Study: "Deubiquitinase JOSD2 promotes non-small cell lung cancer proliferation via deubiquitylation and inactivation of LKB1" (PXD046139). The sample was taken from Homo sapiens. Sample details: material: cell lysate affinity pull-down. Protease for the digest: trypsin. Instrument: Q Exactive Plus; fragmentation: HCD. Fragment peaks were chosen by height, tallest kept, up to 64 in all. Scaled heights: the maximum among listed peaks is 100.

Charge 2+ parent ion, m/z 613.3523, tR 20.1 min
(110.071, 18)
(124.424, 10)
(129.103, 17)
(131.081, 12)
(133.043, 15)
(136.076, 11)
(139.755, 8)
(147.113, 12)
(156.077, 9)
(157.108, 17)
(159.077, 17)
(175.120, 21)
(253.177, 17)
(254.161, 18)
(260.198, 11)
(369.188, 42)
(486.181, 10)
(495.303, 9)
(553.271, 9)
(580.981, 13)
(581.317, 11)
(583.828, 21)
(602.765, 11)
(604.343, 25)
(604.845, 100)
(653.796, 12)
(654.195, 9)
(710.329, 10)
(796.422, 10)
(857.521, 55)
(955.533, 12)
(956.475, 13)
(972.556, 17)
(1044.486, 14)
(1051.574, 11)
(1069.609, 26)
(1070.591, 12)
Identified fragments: 175.12 -> y1, 857.52 -> y9, 972.56 -> y10, 1069.61 -> y11, 254.16 -> b2, 369.19 -> b3, 796.42 -> b8, 1051.57 -> b11, 157.11 -> y1-H2O, 955.53 -> y10-NH3, 604.34 -> prec-H2O++, 604.85 -> prec-NH3++, 131.08 -> internal-TG-CO, 159.08 -> internal-TG
Shortlist:
* RPN[+0.9840]GVITGLAAR (55%)